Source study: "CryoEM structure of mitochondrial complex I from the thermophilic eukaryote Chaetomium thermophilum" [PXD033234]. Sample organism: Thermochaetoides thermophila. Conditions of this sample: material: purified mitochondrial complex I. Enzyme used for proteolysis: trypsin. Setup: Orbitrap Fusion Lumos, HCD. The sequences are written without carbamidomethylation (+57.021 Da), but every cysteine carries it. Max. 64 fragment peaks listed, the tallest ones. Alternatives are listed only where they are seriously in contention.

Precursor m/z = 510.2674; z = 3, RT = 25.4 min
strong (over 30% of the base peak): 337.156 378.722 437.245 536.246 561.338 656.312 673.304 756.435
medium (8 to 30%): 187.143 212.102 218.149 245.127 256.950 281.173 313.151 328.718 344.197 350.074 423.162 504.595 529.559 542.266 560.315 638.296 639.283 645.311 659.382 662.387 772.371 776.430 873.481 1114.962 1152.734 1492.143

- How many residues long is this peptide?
  It has 13 residues.

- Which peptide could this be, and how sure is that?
  QREQNPNTPFVAK
How sure: almost certain

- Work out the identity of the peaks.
  218.149	y2
281.173	y5^2
313.151	int. PNT
344.197	int. PFV
437.245	y8^2
504.595	prec-NH3^3
542.266	b4
561.338	y5
638.296	b5-H2O
639.283	b5-NH3
656.312	b5
662.387	y6
776.430	y7
873.481	y8

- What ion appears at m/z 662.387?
  The annotation at m/z 662.387 is y6, which stands for the last 6 residues (TPFVAK), charge 1+.

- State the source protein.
  Endoplasmic oxidoreductin-1 (CTHT_0058530, G0SCV7, Chaetomium thermophilum), residues 262 to 274.